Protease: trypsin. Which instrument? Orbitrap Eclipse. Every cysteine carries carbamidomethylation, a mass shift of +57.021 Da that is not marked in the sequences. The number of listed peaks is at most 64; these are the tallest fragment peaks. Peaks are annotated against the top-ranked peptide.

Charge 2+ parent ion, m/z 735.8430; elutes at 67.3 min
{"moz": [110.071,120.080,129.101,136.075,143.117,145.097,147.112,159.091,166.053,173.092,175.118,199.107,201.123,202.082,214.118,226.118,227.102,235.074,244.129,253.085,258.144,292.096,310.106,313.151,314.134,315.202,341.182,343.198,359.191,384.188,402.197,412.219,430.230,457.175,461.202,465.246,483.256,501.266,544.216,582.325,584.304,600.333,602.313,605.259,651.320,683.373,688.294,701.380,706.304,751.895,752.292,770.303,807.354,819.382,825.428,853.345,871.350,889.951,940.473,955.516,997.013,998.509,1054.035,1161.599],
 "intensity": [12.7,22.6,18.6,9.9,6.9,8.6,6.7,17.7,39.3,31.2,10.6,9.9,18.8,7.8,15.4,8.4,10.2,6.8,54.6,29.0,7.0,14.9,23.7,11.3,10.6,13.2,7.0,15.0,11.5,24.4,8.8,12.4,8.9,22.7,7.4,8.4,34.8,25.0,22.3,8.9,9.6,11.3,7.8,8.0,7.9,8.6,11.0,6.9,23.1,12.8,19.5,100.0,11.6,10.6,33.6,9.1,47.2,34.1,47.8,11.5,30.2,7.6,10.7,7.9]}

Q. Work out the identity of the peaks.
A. 166.053 y1, 253.085 y2, 310.106 y3, 457.175 y4, 770.303 y7, 871.350 y8, 173.092 b2, 244.129 b3, 343.198 b4, 430.230 b5, 501.266 b6, 600.333 b7, 701.380 b8, 235.074 y2-H2O, 292.096 y3-H2O, 706.304 y7-CH4SO, 752.292 y7-H2O, 807.354 y8-CH4SO, 853.345 y8-H2O, 226.118 b3-H2O, 412.219 b5-H2O, 483.256 b6-H2O, 582.325 b7-H2O, 683.373 b8-H2O, 145.097 a2, 315.202 a4, 199.107 int. TP, 201.123 int. VT, 227.102 int. PE, 258.144 int. AVS, 314.134 int. PES, 359.191 int. SAVT, 461.202 int. PESF, 605.259 int. PESFGS, 120.080 imm. F

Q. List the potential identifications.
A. TAAVSAVTPESFGSM(ox), very high

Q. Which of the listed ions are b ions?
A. b2, b3, b4, b5, b6, b7 and b8.

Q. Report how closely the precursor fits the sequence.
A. The m/z calculates to 735.8427, so the error is +0.4 ppm.

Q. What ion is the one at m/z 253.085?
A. The ion observed at m/z 253.085 is y2. It represents the last 2 residues (SM), charge 1+.

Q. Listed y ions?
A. y1, y2, y3, y4, y7 and y8.